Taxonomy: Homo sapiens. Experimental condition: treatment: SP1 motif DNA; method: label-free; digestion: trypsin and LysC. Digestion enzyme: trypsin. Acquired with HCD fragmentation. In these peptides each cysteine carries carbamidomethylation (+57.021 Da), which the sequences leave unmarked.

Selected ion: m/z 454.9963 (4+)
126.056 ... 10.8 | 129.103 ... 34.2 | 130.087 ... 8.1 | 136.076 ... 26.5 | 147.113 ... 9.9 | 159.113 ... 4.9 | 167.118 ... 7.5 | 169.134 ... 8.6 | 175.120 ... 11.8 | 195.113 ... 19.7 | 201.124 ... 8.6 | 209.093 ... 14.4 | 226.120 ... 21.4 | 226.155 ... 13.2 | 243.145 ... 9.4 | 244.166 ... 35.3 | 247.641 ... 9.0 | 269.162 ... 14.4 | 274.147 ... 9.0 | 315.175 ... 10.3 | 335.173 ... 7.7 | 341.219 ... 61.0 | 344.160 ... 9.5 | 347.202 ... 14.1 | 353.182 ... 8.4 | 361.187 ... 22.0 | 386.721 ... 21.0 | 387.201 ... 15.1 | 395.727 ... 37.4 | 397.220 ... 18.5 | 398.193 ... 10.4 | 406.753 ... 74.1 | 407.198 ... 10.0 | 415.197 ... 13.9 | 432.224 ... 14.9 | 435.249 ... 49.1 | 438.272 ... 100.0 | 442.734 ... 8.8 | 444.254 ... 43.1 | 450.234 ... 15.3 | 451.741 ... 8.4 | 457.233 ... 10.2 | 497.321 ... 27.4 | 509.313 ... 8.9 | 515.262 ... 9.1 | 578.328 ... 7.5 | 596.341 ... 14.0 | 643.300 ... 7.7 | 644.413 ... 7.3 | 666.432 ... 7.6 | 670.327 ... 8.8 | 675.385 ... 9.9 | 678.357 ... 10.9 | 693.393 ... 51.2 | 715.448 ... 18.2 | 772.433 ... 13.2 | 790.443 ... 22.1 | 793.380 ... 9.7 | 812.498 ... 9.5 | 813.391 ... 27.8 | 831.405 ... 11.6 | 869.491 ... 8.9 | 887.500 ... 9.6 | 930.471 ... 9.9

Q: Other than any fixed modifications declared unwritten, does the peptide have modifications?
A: Nope.

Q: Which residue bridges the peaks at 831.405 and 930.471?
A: Gap of 99.066 observed, consistent with residue mass 99.068 for valine (V).

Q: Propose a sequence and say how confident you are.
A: NKPGPYSSVPPPSAPPPK - secure

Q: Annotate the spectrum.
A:
m/z 129.10: y(1)-H2O
m/z 130.09: y(1)-NH3
m/z 136.08: imm. Y
m/z 147.11: y(1)
m/z 167.12: internal-PP-CO
m/z 195.11: internal-PP
m/z 226.12: b(2)-NH3
m/z 226.16: y(2)-H2O
m/z 243.15: b(2)
m/z 244.17: y(2)
m/z 247.64: b(5)(2+)
m/z 341.22: y(3)
m/z 347.20: y(7)(2+)
m/z 353.18: internal-PPSA
m/z 386.72: y(8)-H2O(2+)
m/z 395.73: y(8)(2+)
m/z 397.22: b(4)
m/z 407.20: b(8)-H2O(2+)
m/z 415.20: internal-PGPY
m/z 435.25: y(9)-H2O(2+)
m/z 438.27: y(4)
m/z 444.25: y(9)(2+)
m/z 450.23: internal-PPPSA
m/z 509.31: y(5)
m/z 578.33: y(6)-H2O
m/z 596.34: y(6)
m/z 675.39: y(7)-H2O
m/z 693.39: y(7)
m/z 772.43: y(8)-H2O
m/z 790.44: y(8)
m/z 813.39: b(8)-H2O
m/z 831.41: b(8)
m/z 869.49: y(9)-H2O
m/z 887.50: y(9)
m/z 930.47: b(9)